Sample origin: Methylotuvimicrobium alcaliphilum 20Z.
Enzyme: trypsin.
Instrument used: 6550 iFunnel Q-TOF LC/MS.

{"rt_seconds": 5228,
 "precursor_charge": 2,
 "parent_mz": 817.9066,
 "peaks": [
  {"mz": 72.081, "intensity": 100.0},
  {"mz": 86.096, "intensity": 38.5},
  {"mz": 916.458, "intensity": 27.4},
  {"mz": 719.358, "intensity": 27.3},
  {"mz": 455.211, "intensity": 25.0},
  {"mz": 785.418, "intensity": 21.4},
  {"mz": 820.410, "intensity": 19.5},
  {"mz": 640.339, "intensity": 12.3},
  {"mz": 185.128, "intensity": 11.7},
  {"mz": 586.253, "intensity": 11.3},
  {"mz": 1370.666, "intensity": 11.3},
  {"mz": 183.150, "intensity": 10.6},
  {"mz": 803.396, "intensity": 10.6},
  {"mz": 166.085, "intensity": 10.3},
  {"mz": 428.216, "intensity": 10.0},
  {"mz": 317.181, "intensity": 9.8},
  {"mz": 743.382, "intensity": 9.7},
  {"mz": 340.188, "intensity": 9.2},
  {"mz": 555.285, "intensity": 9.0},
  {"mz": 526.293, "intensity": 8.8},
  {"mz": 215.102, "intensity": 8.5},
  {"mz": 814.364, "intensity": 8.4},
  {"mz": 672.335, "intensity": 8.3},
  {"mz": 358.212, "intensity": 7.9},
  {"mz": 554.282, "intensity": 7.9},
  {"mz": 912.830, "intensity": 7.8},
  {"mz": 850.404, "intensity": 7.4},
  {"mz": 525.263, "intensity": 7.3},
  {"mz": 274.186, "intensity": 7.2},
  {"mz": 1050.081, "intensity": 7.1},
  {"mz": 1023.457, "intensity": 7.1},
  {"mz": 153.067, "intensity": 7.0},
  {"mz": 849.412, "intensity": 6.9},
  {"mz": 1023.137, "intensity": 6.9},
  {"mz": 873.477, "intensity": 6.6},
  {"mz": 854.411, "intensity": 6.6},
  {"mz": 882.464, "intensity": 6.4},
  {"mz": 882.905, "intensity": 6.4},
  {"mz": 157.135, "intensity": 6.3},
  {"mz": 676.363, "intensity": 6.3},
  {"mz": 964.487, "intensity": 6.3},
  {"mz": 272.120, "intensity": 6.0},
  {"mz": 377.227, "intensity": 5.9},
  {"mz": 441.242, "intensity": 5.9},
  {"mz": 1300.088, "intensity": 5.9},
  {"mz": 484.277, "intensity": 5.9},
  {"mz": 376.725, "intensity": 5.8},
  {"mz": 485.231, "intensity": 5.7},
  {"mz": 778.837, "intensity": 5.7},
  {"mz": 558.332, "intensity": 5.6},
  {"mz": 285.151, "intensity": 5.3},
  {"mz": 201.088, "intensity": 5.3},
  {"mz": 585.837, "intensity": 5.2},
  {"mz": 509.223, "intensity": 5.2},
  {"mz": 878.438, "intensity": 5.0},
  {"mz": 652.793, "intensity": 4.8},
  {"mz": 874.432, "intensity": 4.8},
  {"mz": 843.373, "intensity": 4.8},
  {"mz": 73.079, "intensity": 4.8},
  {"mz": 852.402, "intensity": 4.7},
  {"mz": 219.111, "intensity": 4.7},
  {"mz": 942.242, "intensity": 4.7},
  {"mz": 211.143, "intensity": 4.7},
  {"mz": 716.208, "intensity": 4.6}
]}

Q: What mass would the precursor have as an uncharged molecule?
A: Using (m/z − 1.00728) × 2, the mass is 1633.799 Da.

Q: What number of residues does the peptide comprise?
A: 14 residues long.

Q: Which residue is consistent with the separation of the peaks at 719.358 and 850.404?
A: Taking the difference yields 131.046, in agreement with methionine (M), residue mass 131.040.

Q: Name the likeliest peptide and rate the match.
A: AIDQPFLMPIEDVF
Estimated probability: 99%

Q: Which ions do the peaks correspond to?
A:
72.08: immonium V
86.10: immonium L/I
916.46: b8
719.36: y6
455.21: int PIED
785.42: b7
185.13: b2
1370.67: b12
183.15: int PI-CO
166.09: y1
428.22: b4
340.19: int PIE
215.10: int DV
672.34: b6
358.21: int PFL
554.28: int PIEDV
850.40: y7
525.26: b5
157.14: a2
509.22: y4
211.14: int PI

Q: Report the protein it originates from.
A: Elongation factor Tu (tufB, G4STM9), residues 208 to 221.

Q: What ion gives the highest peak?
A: The m/z 72.081 peak is immonium V, meaning the immonium ion of valine.

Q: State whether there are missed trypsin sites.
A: None present.

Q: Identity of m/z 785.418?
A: You are looking at b7 at m/z 785.418, which corresponds to the first 7 residues (AIDQPFL), charge 1+.